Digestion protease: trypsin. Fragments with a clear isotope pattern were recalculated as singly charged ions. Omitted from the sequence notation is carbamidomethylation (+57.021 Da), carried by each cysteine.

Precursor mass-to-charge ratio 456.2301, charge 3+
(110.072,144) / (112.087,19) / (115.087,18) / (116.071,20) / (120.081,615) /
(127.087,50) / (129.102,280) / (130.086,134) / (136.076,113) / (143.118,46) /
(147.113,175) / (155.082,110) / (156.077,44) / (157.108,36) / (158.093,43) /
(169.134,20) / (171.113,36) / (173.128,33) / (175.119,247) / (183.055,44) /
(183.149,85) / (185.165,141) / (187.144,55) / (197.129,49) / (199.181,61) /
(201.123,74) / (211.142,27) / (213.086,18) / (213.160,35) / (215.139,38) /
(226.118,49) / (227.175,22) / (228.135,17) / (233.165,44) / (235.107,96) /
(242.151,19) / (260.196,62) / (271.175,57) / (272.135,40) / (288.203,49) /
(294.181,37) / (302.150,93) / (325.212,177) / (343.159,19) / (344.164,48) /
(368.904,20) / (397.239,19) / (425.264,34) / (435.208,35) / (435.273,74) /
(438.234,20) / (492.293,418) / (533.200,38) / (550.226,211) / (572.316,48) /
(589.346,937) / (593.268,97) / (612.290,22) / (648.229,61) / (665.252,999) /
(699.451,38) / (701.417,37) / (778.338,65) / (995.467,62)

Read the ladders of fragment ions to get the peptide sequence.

Precursor m/z 456.2301 at 3+ works out to 1365.668 Da neutral mass.

y series, read from the C-terminus, beginning at water plus a proton (19.018):
y1 175.119: +156.101 = R
y2 288.203: +113.084 = L/I
y3 435.273: +147.070 = F
y4 492.293: +57.020 = G
y5 589.346: +97.053 = P
The gap from the last y ion to the whole peptide (MH+) is 777.33, which corresponds to residues left unassigned

We read the b series from the N-terminus, starting from a proton (1.007):
b2 272.135: +271.128 = tentatively D + R, order unknown
b4 550.226: +278.091 = tentatively D + Y, or F + M, or M + M(+15.99), order unknown
b5 665.252: +115.026 = D
b6 778.338: +113.086 = L/I

Reading, N- to C-terminus: <gap 271.128><gap 278.091>DLPGFLR (unresolved stretches are given as masses). Each L may be isoleucine.

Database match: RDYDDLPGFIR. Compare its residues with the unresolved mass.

- RD: calculated 271.128, observed 271.128
- YD: calculated 278.090, observed 278.091
The whole peptide comes to 1365.668 Da, against 1365.668 measured.

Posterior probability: 0.99
Fragment annotation: 112.087 (imm. R-NH3), 120.081 (imm. F), 127.087 (int(PG-CO)), 136.076 (imm. Y), 155.082 (int(PG)), 157.108 (y1-H2O), 158.093 (y1-NH3), 175.119 (y1), 183.149 (int(LP-CO)), 211.142 (int(LP)), 271.175 (y2-NH3), 272.135 (b2), 288.203 (y2), 302.150 (int(PGF)), 435.273 (y3), 492.293 (y4), 533.200 (b4-NH3), 550.226 (b4), 572.316 (y5-NH3), 589.346 (y5), 648.229 (b5-NH3), 665.252 (b5), 778.338 (b6)